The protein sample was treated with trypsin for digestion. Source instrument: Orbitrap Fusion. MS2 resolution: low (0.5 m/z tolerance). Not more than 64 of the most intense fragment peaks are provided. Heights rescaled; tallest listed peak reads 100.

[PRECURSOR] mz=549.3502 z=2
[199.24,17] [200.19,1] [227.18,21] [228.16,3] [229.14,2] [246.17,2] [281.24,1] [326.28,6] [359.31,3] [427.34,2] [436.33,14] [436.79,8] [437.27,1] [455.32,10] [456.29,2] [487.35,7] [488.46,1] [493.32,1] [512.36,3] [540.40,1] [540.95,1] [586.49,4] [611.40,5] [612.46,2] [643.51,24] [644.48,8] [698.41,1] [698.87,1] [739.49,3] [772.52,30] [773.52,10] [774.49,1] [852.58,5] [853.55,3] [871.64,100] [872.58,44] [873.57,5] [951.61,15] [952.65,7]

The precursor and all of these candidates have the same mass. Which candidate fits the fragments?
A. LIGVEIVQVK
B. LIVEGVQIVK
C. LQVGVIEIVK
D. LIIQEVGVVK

The peptide is LIVEGVQIVK (B).

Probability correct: 99%
Peak assignments: 246.17 y2, 359.31 y3, 487.35 y4, 586.49 y5, 643.51 y6, 772.52 y7, 871.64 y8, 436.33 y8++, 227.18 b2, 326.28 b3, 455.32 b4, 512.36 b5, 611.40 b6, 739.49 b7, 852.58 b8, 951.61 b9, 199.24 a2, 427.34 a4, 456.29 b4 iso1, 488.46 y4 iso1, 612.46 b6 iso1, 644.48 y6 iso1, 773.52 y7 iso1, 872.58 y8 iso1, 952.65 b9 iso1